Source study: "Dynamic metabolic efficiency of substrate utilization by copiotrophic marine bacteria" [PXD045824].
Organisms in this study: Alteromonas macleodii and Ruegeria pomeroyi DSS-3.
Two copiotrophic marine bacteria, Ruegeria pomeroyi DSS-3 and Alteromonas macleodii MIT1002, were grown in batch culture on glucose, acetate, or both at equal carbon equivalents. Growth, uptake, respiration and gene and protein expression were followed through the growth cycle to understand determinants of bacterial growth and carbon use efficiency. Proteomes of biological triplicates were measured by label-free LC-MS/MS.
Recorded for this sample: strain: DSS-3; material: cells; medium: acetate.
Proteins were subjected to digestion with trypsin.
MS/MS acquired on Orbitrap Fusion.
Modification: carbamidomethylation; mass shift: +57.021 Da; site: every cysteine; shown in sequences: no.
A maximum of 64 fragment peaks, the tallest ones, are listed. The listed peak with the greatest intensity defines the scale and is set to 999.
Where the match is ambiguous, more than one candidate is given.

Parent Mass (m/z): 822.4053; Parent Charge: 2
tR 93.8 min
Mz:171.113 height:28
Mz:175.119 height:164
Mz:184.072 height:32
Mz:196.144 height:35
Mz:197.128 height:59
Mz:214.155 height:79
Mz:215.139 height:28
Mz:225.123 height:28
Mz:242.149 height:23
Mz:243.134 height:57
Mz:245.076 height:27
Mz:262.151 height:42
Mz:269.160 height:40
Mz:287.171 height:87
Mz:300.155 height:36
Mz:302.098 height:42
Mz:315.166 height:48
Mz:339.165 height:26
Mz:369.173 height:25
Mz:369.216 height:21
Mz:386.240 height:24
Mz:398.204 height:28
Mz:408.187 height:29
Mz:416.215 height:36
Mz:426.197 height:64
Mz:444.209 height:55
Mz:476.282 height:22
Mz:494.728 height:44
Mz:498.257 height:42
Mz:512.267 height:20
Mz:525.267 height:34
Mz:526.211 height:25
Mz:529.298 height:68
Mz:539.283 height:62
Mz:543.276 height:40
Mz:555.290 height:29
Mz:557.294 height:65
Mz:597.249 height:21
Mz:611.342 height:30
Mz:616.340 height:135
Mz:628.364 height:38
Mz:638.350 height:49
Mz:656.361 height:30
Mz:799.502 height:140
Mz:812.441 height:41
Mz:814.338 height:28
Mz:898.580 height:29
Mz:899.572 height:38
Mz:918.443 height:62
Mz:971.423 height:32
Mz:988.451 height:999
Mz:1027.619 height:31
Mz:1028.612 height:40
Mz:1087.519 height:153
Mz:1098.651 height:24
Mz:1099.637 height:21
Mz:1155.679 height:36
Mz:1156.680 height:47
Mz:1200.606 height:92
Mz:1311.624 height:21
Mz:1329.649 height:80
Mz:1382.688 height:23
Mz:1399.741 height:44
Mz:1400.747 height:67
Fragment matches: 175.119: y1 +R | 616.340: y5 | 988.451: y8 +PCD | 494.728: y8^2 | 1087.519: y9 +V | 1200.606: y10 +L | 1329.649: y11 +E | 315.166: b4 | 444.209: b5 +E | 557.294: b6 +L | 656.361: b7 +V | 971.423: y8-NH3 | 1311.624: y11-H2O | 184.072: b3-H2O | 426.197: b5-H2O | 539.283: b6-H2O | 638.350: b7-H2O | 287.171: a4 | 416.215: a5 | 529.298: a6 | 628.364: a7 | 171.113: internal-GI | 197.128: internal-VP | 215.139: internal-IE-CO | 225.123: internal-IE-H2O | 243.134: internal-IE | 300.155: internal-GIE
Ranking:
* GSGIELVPCDNLVDR - 90%
Mods: only the fixed ones
Formula: C68H114N20O25S
Error: -1.5 ppm
Matched intensity: 65%
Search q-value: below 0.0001
Protein: Metallopeptidase, family M24 (SPO2857, Q5LPJ1)
Position in protein: 138-152
Protein's organism: Ruegeria pomeroyi
Observed mass: 1642.796 Da
Residues the ladder does not order: G1-I4, P8-D10, N11-D14
Looks chimeric with: QIDEGAEVPLITTVR [z=2] - 242.149: b2 | 476.282: y4 | 799.502: y7 | 1027.619: y9 | 1098.651: y10 | 1155.679: y11 | 1399.741: y13